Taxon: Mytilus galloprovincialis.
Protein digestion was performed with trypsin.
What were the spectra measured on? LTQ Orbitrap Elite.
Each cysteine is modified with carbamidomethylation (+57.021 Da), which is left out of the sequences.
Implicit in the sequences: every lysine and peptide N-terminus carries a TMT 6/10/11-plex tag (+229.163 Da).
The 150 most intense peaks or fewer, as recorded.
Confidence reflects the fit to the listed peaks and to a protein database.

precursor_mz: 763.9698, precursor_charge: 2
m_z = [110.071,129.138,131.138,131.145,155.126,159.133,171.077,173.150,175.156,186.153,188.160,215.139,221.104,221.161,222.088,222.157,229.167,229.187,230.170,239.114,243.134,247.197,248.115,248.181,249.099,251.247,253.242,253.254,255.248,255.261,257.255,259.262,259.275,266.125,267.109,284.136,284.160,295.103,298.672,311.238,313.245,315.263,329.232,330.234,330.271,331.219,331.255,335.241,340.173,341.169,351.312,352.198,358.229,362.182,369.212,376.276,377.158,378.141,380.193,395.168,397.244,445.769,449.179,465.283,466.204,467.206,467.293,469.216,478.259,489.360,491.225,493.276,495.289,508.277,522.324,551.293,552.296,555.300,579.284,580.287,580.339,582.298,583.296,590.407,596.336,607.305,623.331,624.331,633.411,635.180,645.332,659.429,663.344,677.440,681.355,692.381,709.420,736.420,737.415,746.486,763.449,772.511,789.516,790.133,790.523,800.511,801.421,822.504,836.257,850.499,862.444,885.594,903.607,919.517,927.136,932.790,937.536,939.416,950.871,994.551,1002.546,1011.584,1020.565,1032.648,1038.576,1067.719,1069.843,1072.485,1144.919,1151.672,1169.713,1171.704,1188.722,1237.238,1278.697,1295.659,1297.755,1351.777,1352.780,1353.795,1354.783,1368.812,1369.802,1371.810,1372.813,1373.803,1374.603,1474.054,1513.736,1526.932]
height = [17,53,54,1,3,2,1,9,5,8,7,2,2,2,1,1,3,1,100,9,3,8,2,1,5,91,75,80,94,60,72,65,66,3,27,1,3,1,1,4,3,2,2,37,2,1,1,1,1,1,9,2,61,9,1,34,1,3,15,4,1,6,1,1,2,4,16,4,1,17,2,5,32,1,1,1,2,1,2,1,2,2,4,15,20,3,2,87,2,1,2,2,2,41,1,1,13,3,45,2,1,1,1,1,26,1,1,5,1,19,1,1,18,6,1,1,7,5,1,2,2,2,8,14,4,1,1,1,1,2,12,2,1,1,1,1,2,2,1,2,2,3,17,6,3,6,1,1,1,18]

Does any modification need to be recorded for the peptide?
No, none to report.

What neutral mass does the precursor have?
Evaluating 2 × (m/z − 1.00728) gives 1525.925 Da.

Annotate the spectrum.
[(376.276, "y1"), (489.360, "y2"), (590.407, "y3"), (677.440, "y4"), (790.523, "y5"), (903.607, "y6"), (1032.648, "y7"), (1169.713, "y8"), (358.229, "b1"), (495.289, "b2"), (624.331, "b3"), (737.415, "b4"), (369.212, "b4^2+"), (850.499, "b5"), (937.536, "b6"), (1038.576, "b7"), (1151.672, "b8"), (659.429, "y4-H2O"), (772.511, "y5-H2O"), (885.594, "y6-H2O"), (478.259, "b2-NH3"), (607.305, "b3-NH3"), (919.517, "b6-H2O"), (1020.565, "b7-H2O"), (330.234, "a1"), (467.293, "a2"), (596.336, "a3"), (709.420, "a4"), (822.504, "a5"), (1526.932, "parent"), (362.182, "int(HEI-H2O)"), (380.193, "int(HEI)"), (493.276, "int(HEII)"), (110.071, "immonium H"), (230.170, "intact tag"), (129.138, "reporter ion"), (131.138, "reporter ion"), (131.145, "reporter ion")]

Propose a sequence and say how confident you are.
QHEIISTLK
Chance of being right: 99%

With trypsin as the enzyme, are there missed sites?
It has none.

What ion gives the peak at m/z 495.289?
Peak m/z 495.289 -> b2: the first 2 residues (QH), charge 1+.